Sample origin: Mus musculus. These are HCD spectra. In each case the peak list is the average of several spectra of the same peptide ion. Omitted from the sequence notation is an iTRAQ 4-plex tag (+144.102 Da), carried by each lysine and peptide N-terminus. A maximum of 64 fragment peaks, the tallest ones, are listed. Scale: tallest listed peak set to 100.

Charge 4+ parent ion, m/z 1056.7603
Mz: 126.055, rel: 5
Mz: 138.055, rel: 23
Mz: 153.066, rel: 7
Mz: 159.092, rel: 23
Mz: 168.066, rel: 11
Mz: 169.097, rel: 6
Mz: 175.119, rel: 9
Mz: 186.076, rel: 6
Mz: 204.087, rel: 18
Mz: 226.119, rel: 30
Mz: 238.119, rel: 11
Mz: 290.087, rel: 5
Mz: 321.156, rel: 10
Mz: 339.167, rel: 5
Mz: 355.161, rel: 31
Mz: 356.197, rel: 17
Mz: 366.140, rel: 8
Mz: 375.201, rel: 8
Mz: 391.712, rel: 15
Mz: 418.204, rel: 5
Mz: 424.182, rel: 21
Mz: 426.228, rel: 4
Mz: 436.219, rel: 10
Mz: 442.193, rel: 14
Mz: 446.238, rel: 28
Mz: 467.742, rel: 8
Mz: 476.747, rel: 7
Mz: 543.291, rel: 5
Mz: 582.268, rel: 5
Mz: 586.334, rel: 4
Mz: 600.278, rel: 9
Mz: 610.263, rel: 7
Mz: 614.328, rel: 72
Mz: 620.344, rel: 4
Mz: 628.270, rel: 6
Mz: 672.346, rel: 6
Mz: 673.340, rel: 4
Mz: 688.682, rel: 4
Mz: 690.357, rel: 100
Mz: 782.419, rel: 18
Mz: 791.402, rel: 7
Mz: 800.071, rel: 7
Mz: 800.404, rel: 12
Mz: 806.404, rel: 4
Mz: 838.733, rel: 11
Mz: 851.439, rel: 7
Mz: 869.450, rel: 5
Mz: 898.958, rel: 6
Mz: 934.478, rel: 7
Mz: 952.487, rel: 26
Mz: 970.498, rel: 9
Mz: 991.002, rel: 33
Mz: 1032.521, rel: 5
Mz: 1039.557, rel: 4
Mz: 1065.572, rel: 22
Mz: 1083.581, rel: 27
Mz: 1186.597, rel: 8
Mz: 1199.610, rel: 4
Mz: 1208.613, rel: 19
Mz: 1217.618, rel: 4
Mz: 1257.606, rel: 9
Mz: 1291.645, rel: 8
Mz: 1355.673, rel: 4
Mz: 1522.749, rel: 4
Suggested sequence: TEAPAPASTIPQESWPGPTT[Phospho]PSPTSRPPWAVDPAFAER [moderate, 75%]; alternatively TEAPAPASTIPQESWPGPTTPS[Phospho]PTSRPPWAVDPAFAER [very weak, 10%]
From protein: PDZ and LIM domain protein 7 (Pdlim7, Q3TJD7); Protein positions: 196-233; Species: Mus musculus
Peak identities for the leading candidate: 175.119 (y(1)), 690.357 (y(6)), 1355.673 (y(12)), 898.958 (y(16)^2), 991.002 (y(18)^2), 1257.606 (y(23)^2), 838.733 (y(23)^3), 375.201 (b(2)), 446.238 (b(3)), 543.291 (b(4)), 614.328 (b(5)), 782.419 (b(7)), 869.450 (b(8)), 970.498 (b(9)), 1083.581 (b(10)), 672.346 (y(6)-H2O), 791.402 (y(14)-NH3^2), 1032.521 (y(19)-H3PO4^2), 1208.613 (y(23)-H3PO4^2), 851.439 (b(8)-H2O), 952.487 (b(9)-H2O), 1065.572 (b(10)-H2O), 586.334 (a(5)), 169.097 (int AP), 226.119 (int PQ), 355.161 (int PQE), 442.193 (int PQES), 628.270 (int PQESW), 159.092 (imm(W)), 673.340 (y(6)-H2O+i)